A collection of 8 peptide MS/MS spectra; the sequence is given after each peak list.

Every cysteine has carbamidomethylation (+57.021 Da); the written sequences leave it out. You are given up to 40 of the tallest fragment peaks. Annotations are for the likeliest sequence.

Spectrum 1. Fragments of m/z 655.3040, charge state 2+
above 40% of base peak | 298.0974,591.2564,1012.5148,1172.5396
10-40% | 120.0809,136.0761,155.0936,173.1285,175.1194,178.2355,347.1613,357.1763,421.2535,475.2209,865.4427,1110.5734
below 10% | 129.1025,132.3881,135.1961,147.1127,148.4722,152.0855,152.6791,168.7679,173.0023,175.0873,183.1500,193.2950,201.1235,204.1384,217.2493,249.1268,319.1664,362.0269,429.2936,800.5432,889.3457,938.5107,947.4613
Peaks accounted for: 1012.5148 = y(8); 1172.5396 = y(9); 298.0974 = b(2); 173.1285 = int SL-CO; 120.0809 = immonium F; 865.4427 = y(7); 175.1194 = y(1); 421.2535 = y(3); 201.1235 = int SL; 889.3457 = b(7)
Top candidate: HCFSLEDFVR (confidence 99%)
Monoisotopic mass: 1308.5921 Da | Neutral mass: 1308.593 Da

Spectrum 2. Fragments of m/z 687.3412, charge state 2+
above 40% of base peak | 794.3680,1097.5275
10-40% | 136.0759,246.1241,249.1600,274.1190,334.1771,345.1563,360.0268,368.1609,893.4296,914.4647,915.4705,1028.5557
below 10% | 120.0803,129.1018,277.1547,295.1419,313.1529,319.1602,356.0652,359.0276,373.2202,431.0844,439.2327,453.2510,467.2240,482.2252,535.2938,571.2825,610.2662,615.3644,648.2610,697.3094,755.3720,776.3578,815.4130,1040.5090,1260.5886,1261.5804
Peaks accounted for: 794.3680 = y(7); 1097.5275 = y(10); 249.1600 = a(2); 136.0759 = immonium Y; 893.4296 = y(8); 334.1771 = b(3); 368.1609 = int YGF; 277.1547 = b(2); 120.0803 = immonium F; 482.2252 = y(4); 648.2610 = int PSQYGD; 776.3578 = y(7)-H2O; 313.1529 = int PSQ; 1260.5886 = y(11); 319.1602 = y(3); 697.3094 = y(6); 295.1419 = int PSQ-H2O; 1040.5090 = y(9); 129.1018 = y(1)-H2O
Top candidate: IYGFVPSQYGDK (confidence 99%)
Monoisotopic mass: 1372.6663 Da | Neutral mass: 1372.668 Da

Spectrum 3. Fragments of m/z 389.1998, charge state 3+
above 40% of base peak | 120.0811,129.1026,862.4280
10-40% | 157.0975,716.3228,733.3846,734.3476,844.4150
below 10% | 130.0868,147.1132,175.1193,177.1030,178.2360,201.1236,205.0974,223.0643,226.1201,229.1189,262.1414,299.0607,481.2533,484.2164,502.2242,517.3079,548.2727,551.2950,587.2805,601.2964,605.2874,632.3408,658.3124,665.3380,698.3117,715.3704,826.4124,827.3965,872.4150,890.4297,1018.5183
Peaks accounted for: 120.0811 = immonium F; 862.4280 = y(7); 129.1026 = y(1)-H2O; 844.4150 = y(7)-H2O; 733.3846 = y(6); 157.0975 = int GV; 1018.5183 = y(9); 201.1236 = int VE-CO; 632.3408 = y(5); 147.1132 = y(1); 205.0974 = b(2); 130.0868 = y(1)-NH3; 517.3079 = y(4); 177.1030 = a(2); 262.1414 = y(2); 229.1189 = int VE; 715.3704 = y(6)-H2O; 502.2242 = int ETDR; 481.2533 = y(8)++
Top candidate: FGVETDRVDK (confidence 99%)
Monoisotopic mass: 1164.5775 Da | Neutral mass: 1164.578 Da

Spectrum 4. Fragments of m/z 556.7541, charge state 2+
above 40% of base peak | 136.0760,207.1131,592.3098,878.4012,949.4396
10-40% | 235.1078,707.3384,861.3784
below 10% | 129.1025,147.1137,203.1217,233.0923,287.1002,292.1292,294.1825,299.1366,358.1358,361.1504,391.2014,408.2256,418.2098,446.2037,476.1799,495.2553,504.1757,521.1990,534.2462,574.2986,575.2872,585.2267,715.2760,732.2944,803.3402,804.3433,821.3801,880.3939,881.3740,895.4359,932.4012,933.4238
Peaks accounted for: 592.3098 = y(5); 136.0760 = immonium Y; 878.4012 = y(8); 207.1131 = a(2); 949.4396 = y(9); 235.1078 = b(2); 707.3384 = y(6); 861.3784 = y(8)-NH3; 821.3801 = y(7); 294.1825 = y(2); 495.2553 = y(4); 408.2256 = y(3); 521.1990 = b(5); 575.2872 = y(5)-NH3; 292.1292 = b(3); 574.2986 = y(5)-H2O; 147.1137 = y(1); 358.1358 = int AGND; 287.1002 = int GND; 129.1025 = y(1)-H2O; 446.2037 = int PSNF; 299.1366 = int PSN; 391.2014 = y(3)-NH3; 504.1757 = b(5)-NH3
Top candidate: YAGNDPSNFK (confidence 99%)
Monoisotopic mass: 1111.4934 Da | Neutral mass: 1111.494 Da

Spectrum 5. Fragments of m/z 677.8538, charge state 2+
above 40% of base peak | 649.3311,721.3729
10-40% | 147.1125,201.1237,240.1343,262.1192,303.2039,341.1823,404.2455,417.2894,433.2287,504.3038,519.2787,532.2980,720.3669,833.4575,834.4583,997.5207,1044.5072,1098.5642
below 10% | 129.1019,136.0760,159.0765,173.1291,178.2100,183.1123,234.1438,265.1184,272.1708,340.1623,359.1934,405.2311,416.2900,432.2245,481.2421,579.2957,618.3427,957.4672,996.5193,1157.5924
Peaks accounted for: 649.3311 = y(6); 720.3669 = y(7); 833.4575 = y(8); 341.1823 = b(4)-H2O; 240.1343 = b(3)-H2O; 147.1125 = y(1); 129.1019 = y(1)-H2O; 340.1623 = int PAGN; 359.1934 = b(4); 481.2421 = y(4); 136.0760 = immonium Y; 159.0765 = b(2); 996.5193 = y(9)
Top candidate: GTVTYIAPAGNYK (confidence 99%)
Monoisotopic mass: 1353.6929 Da | Neutral mass: 1353.693 Da

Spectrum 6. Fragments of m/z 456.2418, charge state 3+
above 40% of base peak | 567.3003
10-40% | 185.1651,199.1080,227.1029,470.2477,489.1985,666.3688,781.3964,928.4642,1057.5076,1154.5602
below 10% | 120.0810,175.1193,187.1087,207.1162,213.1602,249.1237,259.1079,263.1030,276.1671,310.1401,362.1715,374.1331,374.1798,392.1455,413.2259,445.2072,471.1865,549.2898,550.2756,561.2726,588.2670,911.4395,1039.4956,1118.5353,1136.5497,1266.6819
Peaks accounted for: 567.3003 = y(5); 928.4642 = y(8); 489.1985 = int PEFD; 666.3688 = y(6); 185.1651 = a(2); 227.1029 = int PE; 1057.5076 = y(9); 1154.5602 = y(10); 199.1080 = int PE-CO; 781.3964 = y(7); 470.2477 = y(4); 213.1602 = b(2); 588.2670 = int PEFDV; 263.1030 = int FD; 550.2756 = y(5)-NH3; 413.2259 = y(3); 1039.4956 = y(9)-H2O; 276.1671 = y(2); 392.1455 = int EFD; 374.1331 = int EFD-H2O; 207.1162 = y(3)++; 175.1193 = y(1); 549.2898 = y(5)-H2O; 120.0810 = immonium F; 1136.5497 = y(10)-H2O; 362.1715 = int FDV; 911.4395 = y(8)-NH3
Top candidate: VLPEFDVPGHTR (confidence 99%)
Monoisotopic mass: 1365.7041 Da | Neutral mass: 1365.704 Da

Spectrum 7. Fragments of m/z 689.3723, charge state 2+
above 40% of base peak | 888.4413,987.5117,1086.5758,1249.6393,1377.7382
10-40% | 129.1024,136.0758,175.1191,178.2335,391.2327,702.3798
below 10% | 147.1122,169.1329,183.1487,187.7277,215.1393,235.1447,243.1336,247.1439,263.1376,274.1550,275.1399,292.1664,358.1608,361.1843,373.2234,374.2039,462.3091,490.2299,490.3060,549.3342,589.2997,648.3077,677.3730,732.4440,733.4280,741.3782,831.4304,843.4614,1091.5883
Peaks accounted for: 888.4413 = y(8); 987.5117 = y(9); 1086.5758 = y(10); 1377.7382 = parent; 1249.6393 = y(11); 175.1191 = y(1); 391.2327 = b(3); 702.3798 = y(6); 136.0758 = immonium Y; 490.3060 = b(4); 292.1664 = b(2); 373.2234 = b(3)-H2O; 462.3091 = a(4); 589.2997 = y(5); 274.1550 = b(2)-H2O; 831.4304 = y(7); 361.1843 = y(3); 490.2299 = y(4); 215.1393 = int EL-CO; 275.1399 = b(2)-NH3; 263.1376 = int YV; 235.1447 = int YV-CO; 243.1336 = int EL; 374.2039 = b(3)-NH3
Top candidate: KYVVGELVEADR (confidence 99%)
Monoisotopic mass: 1376.7300 Da | Neutral mass: 1376.730 Da

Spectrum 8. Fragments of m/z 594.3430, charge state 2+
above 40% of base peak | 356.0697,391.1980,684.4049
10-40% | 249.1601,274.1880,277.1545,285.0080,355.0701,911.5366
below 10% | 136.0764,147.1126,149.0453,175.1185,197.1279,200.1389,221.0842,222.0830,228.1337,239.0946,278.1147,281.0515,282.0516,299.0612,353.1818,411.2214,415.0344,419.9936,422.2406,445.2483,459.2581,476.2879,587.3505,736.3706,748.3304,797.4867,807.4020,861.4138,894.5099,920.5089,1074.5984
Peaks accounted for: 684.4049 = y(6); 391.1980 = b(3); 911.5366 = y(8); 274.1880 = y(2); 249.1601 = a(2); 277.1545 = b(2); 278.1147 = int YN; 136.0764 = immonium Y; 200.1389 = int NI-CO; 1074.5984 = y(9); 797.4867 = y(7); 175.1185 = y(1); 197.1279 = int PV; 411.2214 = int PVVD; 228.1337 = int NI; 587.3505 = y(5); 894.5099 = y(8)-NH3
Top candidate: IYNIPVVDVR (confidence 99%)
Monoisotopic mass: 1186.6710 Da | Neutral mass: 1186.671 Da

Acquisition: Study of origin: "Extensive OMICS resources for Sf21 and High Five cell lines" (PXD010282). Species listed for the study: Spodoptera frugiperda and Trichoplusia ni. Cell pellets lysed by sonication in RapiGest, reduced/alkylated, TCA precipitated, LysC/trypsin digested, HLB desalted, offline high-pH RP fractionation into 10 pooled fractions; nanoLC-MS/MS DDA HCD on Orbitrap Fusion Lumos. The enzyme used for digestion was trypsin. The software merged each recognised isotope cluster into one peak at charge 1.